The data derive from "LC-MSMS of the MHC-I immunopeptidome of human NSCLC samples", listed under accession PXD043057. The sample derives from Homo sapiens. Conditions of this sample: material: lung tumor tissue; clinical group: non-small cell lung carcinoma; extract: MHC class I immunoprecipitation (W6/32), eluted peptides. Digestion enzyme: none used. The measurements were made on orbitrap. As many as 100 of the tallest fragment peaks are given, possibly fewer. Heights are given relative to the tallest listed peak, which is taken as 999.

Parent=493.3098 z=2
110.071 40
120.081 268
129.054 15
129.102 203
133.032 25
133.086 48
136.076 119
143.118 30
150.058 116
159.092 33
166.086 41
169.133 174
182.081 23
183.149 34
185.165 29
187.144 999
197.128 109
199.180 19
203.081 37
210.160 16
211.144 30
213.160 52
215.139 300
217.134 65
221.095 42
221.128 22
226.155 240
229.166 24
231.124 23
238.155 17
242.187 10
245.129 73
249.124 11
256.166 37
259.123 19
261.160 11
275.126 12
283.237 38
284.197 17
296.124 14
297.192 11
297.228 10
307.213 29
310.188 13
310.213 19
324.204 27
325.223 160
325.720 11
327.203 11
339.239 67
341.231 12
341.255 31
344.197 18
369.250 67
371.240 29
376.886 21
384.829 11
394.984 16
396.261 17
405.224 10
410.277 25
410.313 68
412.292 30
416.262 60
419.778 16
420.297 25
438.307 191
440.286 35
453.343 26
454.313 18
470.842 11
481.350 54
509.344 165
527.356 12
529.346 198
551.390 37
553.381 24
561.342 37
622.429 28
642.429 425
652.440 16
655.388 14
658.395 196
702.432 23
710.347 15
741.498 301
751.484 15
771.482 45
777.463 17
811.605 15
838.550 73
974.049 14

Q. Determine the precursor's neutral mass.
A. Result 984.605 Da; calc: (m/z − 1.00728) × 2.

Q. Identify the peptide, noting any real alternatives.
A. TIIPKVLAM [secure]

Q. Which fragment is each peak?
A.
m/z 150.058: y1
m/z 221.095: y2
m/z 561.342: y5
m/z 658.395: y6
m/z 771.482: y7
m/z 215.139: b2
m/z 652.440: b6
m/z 197.128: b2-H2O
m/z 310.213: b3-H2O
m/z 187.144: a2
m/z 284.197: int. VLA
m/z 325.223: int. PKV
m/z 339.239: int. IPK
m/z 341.255: int. KVL
m/z 412.292: int. KVLA
m/z 438.307: int. IPKV
m/z 509.344: int. PKVLA
Probable second peptide in the scan: FPVILARVA (2+), giving b2 245.129, b3 344.197, y4 416.262, y5 529.346, y6 642.429, y7 741.498, y8 838.550